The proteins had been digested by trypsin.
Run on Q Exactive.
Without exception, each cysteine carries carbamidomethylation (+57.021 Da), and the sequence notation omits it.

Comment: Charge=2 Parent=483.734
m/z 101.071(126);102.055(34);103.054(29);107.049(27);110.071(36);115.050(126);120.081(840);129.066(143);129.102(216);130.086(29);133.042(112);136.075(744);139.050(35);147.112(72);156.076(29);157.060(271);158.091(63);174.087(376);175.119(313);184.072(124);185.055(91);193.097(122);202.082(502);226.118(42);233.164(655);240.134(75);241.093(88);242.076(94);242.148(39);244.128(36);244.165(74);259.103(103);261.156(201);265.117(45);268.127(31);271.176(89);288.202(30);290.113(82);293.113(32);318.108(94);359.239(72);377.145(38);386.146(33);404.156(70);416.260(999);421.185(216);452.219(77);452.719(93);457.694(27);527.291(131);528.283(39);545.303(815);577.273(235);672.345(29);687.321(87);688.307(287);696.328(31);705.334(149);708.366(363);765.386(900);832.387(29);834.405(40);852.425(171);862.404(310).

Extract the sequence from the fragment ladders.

The neutral mass calculated from the precursor m/z 483.734 and charge 2+ is 965.453 Da.

y ladder as read from the C-terminus, with water plus a proton (19.018) as the base:
y1 175.119: +156.101 = R
y2 288.202: +113.083 = L/I
y3 359.239: +71.037 = A
y4 416.260: +57.021 = G
y5 545.303: +129.043 = E
y6 708.366: +163.063 = Y
y7 765.386: +57.020 = G
y8 852.425: +87.039 = S
From the last y ion up to MH+: 114.04 = N

b ladder, starting at 1.007 for a proton, read from the N-terminus:
b2 202.082: +201.075 = a gap that fits N + S (order open)
b3 259.103: +57.021 = G

Sequence matched: NSGYEGALR (theoretical mass 965.457 Da). Telling L from I takes more than these masses.

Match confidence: 99%
Ion assignments: {"416.260": "y4", "765.386": "y7", "545.303": "y5", "136.075": "imm. Y", "202.082": "b2", "174.087": "a2", "708.366": "y6", "175.119": "y1", "852.425": "y8", "129.066": "GA internal", "527.291": "y5-H2O", "101.071": "GA-CO internal", "184.072": "b2-H2O", "259.103": "b3", "242.076": "b3-NH3", "185.055": "b2-NH3", "271.176": "y2-NH3", "241.093": "b3-H2O", "359.239": "y3", "404.156": "b4-H2O", "158.091": "y1-NH3", "265.117": "YE-CO internal", "834.405": "y8-H2O", "242.148": "GAL internal", "102.055": "imm. E", "293.113": "YE internal", "288.202": "y2"}